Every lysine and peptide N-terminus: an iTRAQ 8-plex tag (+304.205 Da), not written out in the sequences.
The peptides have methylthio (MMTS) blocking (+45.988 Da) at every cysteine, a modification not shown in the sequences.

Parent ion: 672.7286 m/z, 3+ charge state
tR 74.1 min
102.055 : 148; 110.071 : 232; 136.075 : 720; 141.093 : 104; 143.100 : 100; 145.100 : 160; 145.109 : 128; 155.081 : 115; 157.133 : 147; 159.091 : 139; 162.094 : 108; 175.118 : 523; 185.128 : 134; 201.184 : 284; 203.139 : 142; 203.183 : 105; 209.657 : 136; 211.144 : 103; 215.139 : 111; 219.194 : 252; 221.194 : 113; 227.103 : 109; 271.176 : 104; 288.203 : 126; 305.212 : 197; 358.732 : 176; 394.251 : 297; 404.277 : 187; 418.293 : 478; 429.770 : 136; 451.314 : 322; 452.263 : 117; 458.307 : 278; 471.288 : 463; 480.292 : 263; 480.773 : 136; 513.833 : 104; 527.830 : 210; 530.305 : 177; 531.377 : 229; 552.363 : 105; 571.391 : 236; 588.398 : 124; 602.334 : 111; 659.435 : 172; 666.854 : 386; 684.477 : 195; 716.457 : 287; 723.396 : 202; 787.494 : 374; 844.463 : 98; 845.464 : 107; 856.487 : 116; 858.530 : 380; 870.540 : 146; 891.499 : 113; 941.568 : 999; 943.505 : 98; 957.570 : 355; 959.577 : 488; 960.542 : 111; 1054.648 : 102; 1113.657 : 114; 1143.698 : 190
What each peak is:
ion	m/z
y1 +R	175.118
y2 +L	288.203
y4 +AV	458.307
y5 +L	571.391
y6 +L	684.477
y8 +GE	870.540
y9 +S	957.570
y11 +GV	1113.657
b1 +L	418.293
b5++	452.263
b6 +G	960.542
b6++	480.773
b7++ +V	530.305
b9++ +SG	602.334
b10++ +E	666.854
b11++ +L	723.396
y2-NH3	271.176
b6-NH3	943.505
Imm-E	102.055
tag ion	305.212
Candidate sequences:
1. LREAEGVSGELLAVLR | 0.99
Modified residues: only the fixed ones; Calculated monoisotopic mass: 2015.1682 Da; Error: -2.1 ppm; Matched intensity: 31%; Neutral mass: 2015.164 Da; Residues the ladder does not order: R2-E5, A13-V14

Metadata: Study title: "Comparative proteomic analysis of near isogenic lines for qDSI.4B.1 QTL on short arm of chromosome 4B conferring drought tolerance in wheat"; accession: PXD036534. Sample from Triticum aestivum. Flag leaf protein extracted in SDS buffer, chloroform/methanol precipitated, trypsin digested, reduced/alkylated (TCEP/MMTS), iTRAQ 8-plex labelled and pooled; high-pH C18 fractionation into 12 fractions; nanoLC C18 on Q Exactive HF, data-dependent MS/MS. Experimental condition: strain: near-isogenic line pair qDSI.4B.1-8; material: flag leaf; time: 7 days after anthesis; fraction: 8. The peptides come from proteins digested with trypsin. MS used: Q Exactive HF.